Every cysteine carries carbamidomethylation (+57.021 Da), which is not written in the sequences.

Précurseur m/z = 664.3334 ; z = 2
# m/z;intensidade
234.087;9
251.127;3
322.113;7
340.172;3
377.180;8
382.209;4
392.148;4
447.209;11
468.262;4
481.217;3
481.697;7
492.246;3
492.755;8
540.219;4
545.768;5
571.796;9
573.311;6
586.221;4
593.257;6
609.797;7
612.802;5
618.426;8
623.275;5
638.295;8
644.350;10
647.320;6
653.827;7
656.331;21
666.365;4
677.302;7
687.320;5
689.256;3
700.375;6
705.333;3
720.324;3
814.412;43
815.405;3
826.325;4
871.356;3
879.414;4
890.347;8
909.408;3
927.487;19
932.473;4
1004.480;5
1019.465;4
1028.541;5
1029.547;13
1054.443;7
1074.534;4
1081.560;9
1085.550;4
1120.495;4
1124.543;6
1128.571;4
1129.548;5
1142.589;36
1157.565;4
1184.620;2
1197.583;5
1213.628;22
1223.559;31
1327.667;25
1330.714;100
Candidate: NANTLNYDFKK
Posterior probability: 99%
Chemical formula: C59H90N16O19; Monoisotopic mass: 1326.6568 Da; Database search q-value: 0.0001; Protein match: TonB-linked outer membrane protein, SusC/RagA family (SAMN05444388_103166, A0A1M5KPX7); Measured neutral mass: 1326.652 Da; Stretches of unproven order: Y7-K11
Fragment annotation:
700.375: y5
814.412: y6 +N
927.487: y7 +L
1028.541: y8 +T
1142.589: y9 +N
571.796: y9++
1213.628: y10 +A
1327.667: p
492.246: int. TLNY

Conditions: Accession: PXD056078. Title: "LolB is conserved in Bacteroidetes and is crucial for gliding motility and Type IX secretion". Sample from Flavobacterium johnsoniae. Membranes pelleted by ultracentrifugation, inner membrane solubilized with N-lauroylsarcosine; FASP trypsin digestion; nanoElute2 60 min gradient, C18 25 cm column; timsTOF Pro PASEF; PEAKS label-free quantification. Digestion: trypsin. Mass spectrometer used: timsTOF Pro.